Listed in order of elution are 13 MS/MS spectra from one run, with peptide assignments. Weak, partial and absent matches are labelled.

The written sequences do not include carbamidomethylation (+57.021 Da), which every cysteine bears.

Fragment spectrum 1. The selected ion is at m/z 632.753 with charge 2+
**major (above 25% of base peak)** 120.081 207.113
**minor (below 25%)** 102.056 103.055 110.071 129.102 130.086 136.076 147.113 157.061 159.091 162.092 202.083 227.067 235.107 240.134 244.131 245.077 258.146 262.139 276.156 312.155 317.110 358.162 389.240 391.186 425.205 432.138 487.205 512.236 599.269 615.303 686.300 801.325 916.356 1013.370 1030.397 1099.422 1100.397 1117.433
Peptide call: FSNDDSSSYDK
Probability: 0.99
Close rivals: none
Precursor neutral mass: 1263.491 Da | Order not fixed by the main ion series: none
Assigned peaks: 120.081 [immonium F] | 129.102 [y1-H2O+] | 130.086 [y1-NH3+] | 136.076 [immonium Y] | 147.113 [y1+] | 202.083 [int. SN] | 207.113 [a2+] | 235.107 [b2+] | 244.131 [y2-H2O+] | 262.139 [y2+] | 317.110 [int. SND] | 425.205 [y3+] | 432.138 [int. SNDD] | 512.236 [y4+] | 599.269 [y5+] | 686.300 [y6+] | 801.325 [y7+] | 916.356 [y8+] | 1013.370 [y9-NH3+] | 1030.397 [y9+] | 1099.422 [y10-H2O+] | 1117.433 [y10+]

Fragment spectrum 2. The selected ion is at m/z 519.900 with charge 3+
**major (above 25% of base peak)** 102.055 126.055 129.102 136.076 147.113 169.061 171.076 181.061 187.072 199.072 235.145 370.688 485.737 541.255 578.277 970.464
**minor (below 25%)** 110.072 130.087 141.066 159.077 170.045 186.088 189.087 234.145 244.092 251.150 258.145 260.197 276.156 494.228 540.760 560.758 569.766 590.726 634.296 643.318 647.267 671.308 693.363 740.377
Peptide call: ESGEGQGGYAKEMSK
Probability: 0.99
Close rivals: none
Precursor neutral mass: 1556.678 Da | Order not fixed by the main ion series: E1-S2, G3-E4, G5-Q6, G7-Y9, A10-K11, E12-M13
Assigned peaks: 102.055 [a1+] | 129.102 [y1-H2O+] | 130.087 [y1-NH3+] | 136.076 [immonium Y] | 147.113 [y1+] | 159.077 [int. GE-CO] | 169.061 [int. GE-H2O] | 186.088 [int. GQ] | 187.072 [int. GE] | 189.087 [a2+] | 199.072 [b2-H2O+] | 234.145 [y2+] | 244.092 [int. GEG] | 258.145 [int. KE] | 485.737 [y9++] | 494.228 [y4+] | 540.760 [y10-H2O++] | 541.255 [y10-NH3++] | 569.766 [y11-NH3++] | 578.277 [y11++] | 671.308 [y13++] | 693.363 [y6+] | 970.464 [y9+]

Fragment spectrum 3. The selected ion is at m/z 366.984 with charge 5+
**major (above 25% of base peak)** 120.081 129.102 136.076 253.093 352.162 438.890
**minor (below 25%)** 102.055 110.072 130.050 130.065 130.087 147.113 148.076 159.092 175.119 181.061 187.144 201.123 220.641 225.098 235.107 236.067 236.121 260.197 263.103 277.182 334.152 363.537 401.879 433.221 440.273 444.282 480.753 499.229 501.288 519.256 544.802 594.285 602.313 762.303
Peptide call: DHVFEDSYRELHRK
Probability: 0.99
Close rivals: none
Precursor neutral mass: 1829.884 Da | Order not fixed by the main ion series: D1-H2, Y8-E10, H12-R13
Assigned peaks: 102.055 [immonium E] | 110.072 [immonium H] | 120.081 [immonium F] | 129.102 [y1-H2O+] | 130.087 [y1-NH3+] | 136.076 [immonium Y] | 147.113 [y1+] | 220.641 [y3++] | 225.098 [a2+] | 253.093 [b2+] | 277.182 [y4++] | 334.152 [b3-H2O+] | 352.162 [b3+] | 363.537 [y8+++] | 401.879 [y9+++] | 440.273 [y3+] | 499.229 [b4+] | 501.288 [y7++] | 544.802 [y8++] | 602.313 [y9++]

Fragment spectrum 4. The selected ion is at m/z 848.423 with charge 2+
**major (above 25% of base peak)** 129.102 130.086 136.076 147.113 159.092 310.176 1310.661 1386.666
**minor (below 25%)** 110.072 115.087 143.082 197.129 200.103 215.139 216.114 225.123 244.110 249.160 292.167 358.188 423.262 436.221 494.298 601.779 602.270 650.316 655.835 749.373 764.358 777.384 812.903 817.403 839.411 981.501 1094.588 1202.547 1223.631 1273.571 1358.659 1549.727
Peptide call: AAGWSELSERDAIYK
Probability: 0.99
Close rivals: none
Precursor neutral mass: 1694.831 Da | Order not fixed by the main ion series: S8-D11
Assigned peaks: 115.087 [a2+] | 129.102 [y1-H2O+] | 130.086 [y1-NH3+] | 136.076 [immonium Y] | 143.082 [b2+] | 147.113 [y1+] | 159.092 [immonium W] | 200.103 [b3+] | 216.114 [int. GW-CO] | 244.110 [int. GW] | 292.167 [y2-H2O+] | 310.176 [y2+] | 423.262 [y3+] | 494.298 [y4+] | 601.779 [b11++] | 655.835 [y11++] | 777.384 [y13++] | 812.903 [y14++] | 839.411 [parent-H2O++] | 981.501 [y8+] | 1094.588 [y9+] | 1202.547 [b11+] | 1223.631 [y10+] | 1310.661 [y11+] | 1386.666 [b13+] | 1549.727 [b14+]

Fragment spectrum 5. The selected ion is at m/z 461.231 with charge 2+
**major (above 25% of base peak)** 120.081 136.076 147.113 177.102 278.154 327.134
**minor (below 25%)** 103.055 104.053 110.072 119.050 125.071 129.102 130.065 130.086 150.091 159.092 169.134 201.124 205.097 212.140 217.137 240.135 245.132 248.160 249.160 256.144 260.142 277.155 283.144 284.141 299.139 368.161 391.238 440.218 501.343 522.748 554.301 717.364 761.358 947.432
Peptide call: GFYYIMK
Probability: 0.99
Close rivals: none
Precursor neutral mass: 920.447 Da | Order not fixed by the main ion series: G1-F2
Assigned peaks: 104.053 [immonium M] | 120.081 [immonium F] | 129.102 [y1-H2O+] | 130.086 [y1-NH3+] | 136.076 [immonium Y] | 147.113 [y1+] | 177.102 [a2+] | 205.097 [b2+] | 217.137 [int. IM-CO] | 245.132 [int. IM] | 249.160 [int. YI-CO] | 260.142 [y2-H2O+] | 277.155 [int. YI] | 278.154 [y2+] | 299.139 [int. YY-CO] | 327.134 [int. YY] | 368.161 [b3+] | 391.238 [y3+] | 440.218 [int. YYI] | 554.301 [y4+] | 717.364 [y5+]

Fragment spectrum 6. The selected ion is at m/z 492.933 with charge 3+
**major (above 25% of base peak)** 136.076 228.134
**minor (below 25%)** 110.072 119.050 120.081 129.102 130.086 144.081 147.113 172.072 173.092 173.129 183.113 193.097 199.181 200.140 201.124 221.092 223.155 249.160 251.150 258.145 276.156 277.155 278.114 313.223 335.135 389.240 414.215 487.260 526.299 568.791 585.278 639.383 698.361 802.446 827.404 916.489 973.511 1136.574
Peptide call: GGLIYGNYLHLEK
Probability: 0.99
Close rivals: none
Precursor neutral mass: 1475.777 Da | Order not fixed by the main ion series: G1-L3
Assigned peaks: 110.072 [immonium H] | 129.102 [y1-H2O+] | 130.086 [y1-NH3+] | 136.076 [immonium Y] | 147.113 [y1+] | 172.072 [int. GN] | 193.097 [int. YG-CO] | 200.140 [a3+] | 221.092 [int. YG] | 223.155 [int. LH-CO] | 228.134 [b3+] | 249.160 [int. IY-CO] | 251.150 [int. LH] | 258.145 [y2-H2O+] | 276.156 [y2+] | 277.155 [int. IY] | 278.114 [int. NY] | 335.135 [int. YGN] | 389.240 [y3+] | 414.215 [int. YLH] | 487.260 [y8++] | 526.299 [y4+] | 568.791 [y9++] | 639.383 [y5+] | 802.446 [y6+] | 916.489 [y7+] | 973.511 [y8+] | 1136.574 [y9+]

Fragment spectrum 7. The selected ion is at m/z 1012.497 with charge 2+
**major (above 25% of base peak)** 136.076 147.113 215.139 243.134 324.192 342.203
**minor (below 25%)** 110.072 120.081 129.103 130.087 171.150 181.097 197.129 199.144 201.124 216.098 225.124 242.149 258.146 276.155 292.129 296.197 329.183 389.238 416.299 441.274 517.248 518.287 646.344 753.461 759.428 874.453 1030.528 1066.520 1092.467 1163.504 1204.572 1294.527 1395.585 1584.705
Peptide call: EIVVTDYSDQN[+0.9840]LQELEK
Probability: 0.90
Close rivals: none
Precursor neutral mass: 2022.979 Da | Order not fixed by the main ion series: E1-I2, T5-Y7, S8-Q10
Assigned peaks: 129.103 [y1-H2O+] | 130.087 [y1-NH3+] | 136.076 [immonium Y] | 147.113 [y1+] | 171.150 [int. VV-CO] | 199.144 [int. VV] | 201.124 [int. VT] | 215.139 [a2+] | 225.124 [b2-H2O+] | 242.149 [int. LQ] | 243.134 [b2+] | 258.146 [y2-H2O+] | 276.155 [y2+] | 324.192 [b3-H2O+] | 342.203 [b3+] | 389.238 [y3+] | 441.274 [b4+] | 518.287 [y4+] | 646.344 [y5+] | 759.428 [y6+] | 874.453 [y7+] | 1204.572 [y10+]

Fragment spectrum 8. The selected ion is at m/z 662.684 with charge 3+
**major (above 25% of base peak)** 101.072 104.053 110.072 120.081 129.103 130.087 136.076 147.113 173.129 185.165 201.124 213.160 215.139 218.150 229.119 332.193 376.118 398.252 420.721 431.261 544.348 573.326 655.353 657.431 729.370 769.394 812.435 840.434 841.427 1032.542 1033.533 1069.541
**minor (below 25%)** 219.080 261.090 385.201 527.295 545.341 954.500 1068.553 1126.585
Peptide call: RLQEQNAIDMEIIVNAK isolated at M+1
Probability: 0.90
Close rivals: none
Precursor neutral mass: 1985.030 Da (M+1 peak) | Order not fixed by the main ion series: R1-Q3, M10-E11
Assigned peaks: 101.072 [immonium Q] | 104.053 [immonium M] | 129.103 [y1-H2O+] | 130.087 [y1-NH3+] | 147.113 [y1+] | 185.165 [int. IV-CO] | 201.124 [y2-NH3+] | 213.160 [int. IV] | 218.150 [y2+] | 229.119 [int. ID] | 261.090 [int. ME] | 332.193 [y3+] | 376.118 [int. DME] | 385.201 [b6++] | 398.252 [b3+] | 420.721 [b7++] | 431.261 [y4+] | 527.295 [b4+] | 544.348 [y5+] | 655.353 [b5+] | 657.431 [y6+] | 769.394 [b6+] | 812.435 [a7+] | 840.434 [b7+] | 1032.542 [y9+] | 1068.553 [b9+]

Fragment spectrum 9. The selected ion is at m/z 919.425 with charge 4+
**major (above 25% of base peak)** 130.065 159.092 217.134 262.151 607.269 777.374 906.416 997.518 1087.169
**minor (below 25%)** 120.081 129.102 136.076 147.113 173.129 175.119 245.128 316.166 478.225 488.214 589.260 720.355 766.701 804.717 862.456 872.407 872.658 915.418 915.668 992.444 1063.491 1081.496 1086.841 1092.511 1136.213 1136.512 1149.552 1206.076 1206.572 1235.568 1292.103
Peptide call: GDPFATLSARPSTQPRPDSWGEDNWEGLETDSR
Probability: 0.90
Close rivals: none
Precursor neutral mass: 3673.671 Da | Order not fixed by the main ion series: G1-F4, L7-N24, T30-D31
Assigned peaks: 120.081 [immonium F] | 159.092 [immonium W] | 175.119 [y1+] | 245.128 [y2-NH3+] | 262.151 [y2+] | 316.166 [int. PFA] | 478.225 [y4+] | 488.214 [b5+] | 589.260 [b6+] | 607.269 [y5+] | 720.355 [y6+] | 777.374 [y7+] | 906.416 [y8+] | 1086.841 [y29+++] | 1087.169 [y29+++ isotope] | 1292.103 [b24++]

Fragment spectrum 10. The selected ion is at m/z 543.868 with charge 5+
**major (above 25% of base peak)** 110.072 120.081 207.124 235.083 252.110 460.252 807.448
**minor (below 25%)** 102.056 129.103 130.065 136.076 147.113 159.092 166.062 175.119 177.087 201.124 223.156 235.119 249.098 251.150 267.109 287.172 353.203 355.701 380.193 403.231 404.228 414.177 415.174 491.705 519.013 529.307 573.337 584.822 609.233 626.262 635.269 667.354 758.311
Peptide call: NHYIDDHSWTLFEHLPHIGVER
Probability: 0.99
Close rivals: none
Precursor neutral mass: 2714.304 Da | Order not fixed by the main ion series: N1-H2, I4-D6, H7-S8, W9-T10, F12-E13, H14-L15, V20-E21
Assigned peaks: 102.056 [immonium E] | 110.072 [immonium H] | 120.081 [immonium F] | 136.076 [immonium Y] | 159.092 [immonium W] | 175.119 [y1+] | 207.124 [int. PH-CO] | 223.156 [int. HL-CO] | 235.083 [b2-NH3+] | 235.119 [int. PH] | 249.098 [int. EH-H2O] | 251.150 [int. HL] | 252.110 [b2+] | 267.109 [int. EH] | 287.172 [y5++] | 353.203 [y9+++] | 355.701 [y6++] | 380.193 [int. EHL] | 403.231 [y3+] | 404.228 [y7++] | 414.177 [int. FEH] | 415.174 [b3+] | 460.252 [y4+] | 491.705 [b8++] | 573.337 [y5+] | 584.822 [y10-H2O++] | 626.262 [b5-NH3+] | 635.269 [b10++] | 667.354 [y11++] | 758.311 [b6+] | 807.448 [y7+]

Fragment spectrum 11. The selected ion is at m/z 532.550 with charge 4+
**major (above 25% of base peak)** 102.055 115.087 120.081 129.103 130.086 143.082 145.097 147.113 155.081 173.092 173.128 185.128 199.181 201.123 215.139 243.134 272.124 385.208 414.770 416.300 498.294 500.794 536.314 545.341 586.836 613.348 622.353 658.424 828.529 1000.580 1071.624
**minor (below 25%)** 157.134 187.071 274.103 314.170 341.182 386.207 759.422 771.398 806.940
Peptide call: AAELIAN[+0.9840]SLATAGDGLIELRK
Probability: 0.90
Close rivals: AAELIANSLATAGDGLIELRK isolated at M+1 (0.05)
Deamidation and a 13C precursor both add about 1 Da.
Precursor neutral mass: 2126.171 Da | Order not fixed by the main ion series: A6-S8, G13-D14, G15-L16, L19-R20
Assigned peaks, assuming the first: 102.055 [immonium E] | 115.087 [a2+] | 129.103 [y1-H2O+] | 130.086 [y1-NH3+] | 143.082 [b2+] | 145.097 [int. AT-CO] | 147.113 [y1+] | 155.081 [int. AT-H2O] | 157.134 [int. IA-CO] | 173.092 [int. AT] | 173.128 [int. SL-CO] | 185.128 [int. IA] | 187.071 [int. AN[+0.9840]] | 201.123 [int. SL] | 215.139 [int. EL-CO] | 243.134 [int. EL] | 272.124 [b3+] | 274.103 [int. AN[+0.9840]S] | 314.170 [int. AEL] | 385.208 [b4+] | 414.770 [y7++] | 416.300 [y3+] | 498.294 [b5+] | 500.794 [y9++] | 536.314 [y10++] | 545.341 [y4+] | 586.836 [y11++] | 613.348 [y12-H2O++] | 622.353 [y12++] | 658.424 [y5+] | 771.398 [b8+] | 806.940 [y16-NH3++] | 828.529 [y7+] | 1000.580 [y9+] | 1071.624 [y10+]

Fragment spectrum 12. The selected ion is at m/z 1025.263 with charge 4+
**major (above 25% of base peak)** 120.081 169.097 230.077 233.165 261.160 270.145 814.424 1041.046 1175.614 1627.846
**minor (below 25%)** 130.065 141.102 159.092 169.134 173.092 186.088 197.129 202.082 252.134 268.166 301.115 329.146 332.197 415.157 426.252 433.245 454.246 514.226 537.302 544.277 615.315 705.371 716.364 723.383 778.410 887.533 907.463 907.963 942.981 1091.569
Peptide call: LFATEATSDWLNAN[+0.9840]NVPATPVAWPSQEGQNPSLSSIRK
Probability: 0.30
Close rivals: LFATEATSDWLN[+0.9840]ANNVPATPVAWPSQEGQNPSLSSIRK (0.30); LFATEATSDWLNANN[+0.9840]VPATPVAWPSQEGQNPSLSSIRK (0.25)
The site of the modification is ambiguous.
Precursor neutral mass: 4097.023 Da
Assigned peaks, assuming the first: 120.081 [immonium F] | 141.102 [int. PA-CO] | 159.092 [immonium W] | 169.097 [int. PA] | 169.134 [int. VP-CO] | 173.092 [int. AT] | 186.088 [int. NA] | 197.129 [int. VP] | 202.082 [int. N[+0.9840]N-CO] | 230.077 [int. N[+0.9840]N] | 233.165 [a2+] | 252.134 [int. PAT-H2O] | 261.160 [b2+] | 268.166 [int. VPA] | 270.145 [int. PAT] | 301.115 [int. NAN[+0.9840]] | 329.146 [int. N[+0.9840]NV] | 332.197 [b3+] | 415.157 [int. NAN[+0.9840]N] | 433.245 [b4+] | 454.246 [int. PVAW] | 537.302 [int. PATPVA] | 544.277 [b5-H2O+] | 615.315 [b6-H2O+] | 716.364 [b7-H2O+] | 814.424 [y15++] | 887.533 [y8+] | 907.463 [y16++] | 907.963 [y16++ isotope] | 942.981 [y17++] | 1041.046 [y19++] | 1091.569 [y20++] | 1175.614 [y22++] | 1627.846 [y15+]

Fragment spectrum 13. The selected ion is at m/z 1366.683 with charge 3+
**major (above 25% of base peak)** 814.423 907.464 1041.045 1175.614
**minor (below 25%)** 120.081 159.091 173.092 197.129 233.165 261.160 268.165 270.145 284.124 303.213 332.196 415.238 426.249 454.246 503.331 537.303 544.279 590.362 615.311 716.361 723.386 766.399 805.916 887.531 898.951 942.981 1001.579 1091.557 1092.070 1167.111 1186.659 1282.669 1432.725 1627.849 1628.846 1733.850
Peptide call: LFATEATSDWLNANN[+0.9840]VPATPVAWPSQEGQNPSLSSIRK
Probability: 0.50
Close rivals: LFATEATSDWLNAN[+0.9840]NVPATPVAWPSQEGQNPSLSSIRK (0.20); LFATEATSDWLN[+0.9840]ANNVPATPVAWPSQEGQNPSLSSIRK (0.15)
The site of the modification is ambiguous.
Precursor neutral mass: 4097.027 Da
Assigned peaks, assuming the first: 120.081 [immonium F] | 159.091 [immonium W] | 173.092 [int. AT] | 197.129 [int. VP] | 233.165 [a2+] | 261.160 [b2+] | 268.165 [int. VPA] | 270.145 [int. PAT] | 303.213 [y2+] | 332.196 [b3+] | 415.238 [b4-H2O+] | 454.246 [int. PVAW] | 503.331 [y4+] | 537.303 [int. PATPVA] | 544.279 [b5-H2O+] | 590.362 [y5+] | 615.311 [b6-H2O+] | 716.361 [b7-H2O+] | 805.916 [y15-NH3++] | 814.423 [y15++] | 887.531 [y8+] | 898.951 [y16-NH3++] | 907.464 [y16++] | 942.981 [y17++] | 1001.579 [y9+] | 1041.045 [y19++] | 1091.557 [y20++] | 1167.111 [y22-NH3++] | 1175.614 [y22++] | 1186.659 [y11+] | 1282.669 [y24++] | 1627.849 [y15+] | 1628.846 [y15+ isotope]

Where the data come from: Material from Homo sapiens was analysed. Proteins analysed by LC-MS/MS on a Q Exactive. Experimental condition: method: Q Exactive, LC-MS/MS. Protein digestion was performed with trypsin. The data were collected using HCD fragmentation.